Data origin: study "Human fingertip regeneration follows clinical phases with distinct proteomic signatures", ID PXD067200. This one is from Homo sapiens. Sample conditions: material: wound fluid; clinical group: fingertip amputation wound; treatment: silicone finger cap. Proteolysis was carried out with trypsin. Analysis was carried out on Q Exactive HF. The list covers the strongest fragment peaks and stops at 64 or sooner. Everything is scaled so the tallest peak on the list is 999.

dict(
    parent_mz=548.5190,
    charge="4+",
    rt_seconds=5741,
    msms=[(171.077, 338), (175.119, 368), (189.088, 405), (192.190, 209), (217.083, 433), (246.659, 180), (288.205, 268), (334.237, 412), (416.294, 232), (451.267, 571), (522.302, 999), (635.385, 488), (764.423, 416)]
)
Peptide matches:
  SDLEM[Oxidation]QIESFTEELAYLR as its M+1 isotope: 0.90
Mods: oxidation on M5
Share of listed intensity explained: 74%
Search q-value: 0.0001
From protein: Keratin, type I cytoskeletal 24 (KRT24, Q2M2I5)
Position in protein: 263-280
Species: Homo sapiens
Neutral mass: 2190.047 Da (M+1 peak)
Residues the ladder does not order: S1-E12
Fragment assignments: [(522.302, "y4"), (451.267, "y3"), (635.385, "y5"), (217.083, "internal-ES"), (764.423, "y6"), (189.088, "internal-ES-CO"), (175.119, "y1"), (288.205, "y2")]